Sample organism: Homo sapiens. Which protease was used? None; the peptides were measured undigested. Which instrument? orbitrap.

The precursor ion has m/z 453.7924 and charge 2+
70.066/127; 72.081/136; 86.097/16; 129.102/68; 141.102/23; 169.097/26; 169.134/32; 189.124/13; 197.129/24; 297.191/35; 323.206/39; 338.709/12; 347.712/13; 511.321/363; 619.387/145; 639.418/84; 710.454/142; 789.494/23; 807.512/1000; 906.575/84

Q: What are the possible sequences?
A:
  VPAKPPKGL	99%

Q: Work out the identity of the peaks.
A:
70.07,P immonium
72.08,V immonium
86.10,L/I immonium
141.10,int. PA-CO
169.10,int. PA
169.13,a2
189.12,y2
197.13,b2
297.19,int. PAK
323.21,int. KPP
511.32,y5
639.42,y6
710.45,y7
807.51,y8
906.58,parent

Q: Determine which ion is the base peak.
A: The peak at m/z 807.512 is y8: the last 8 residues (PAKPPKGL), charge 1+.

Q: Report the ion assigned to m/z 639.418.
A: The peak at m/z 639.418 comes from y6, that is, the last 6 residues (KPPKGL), charge 1+.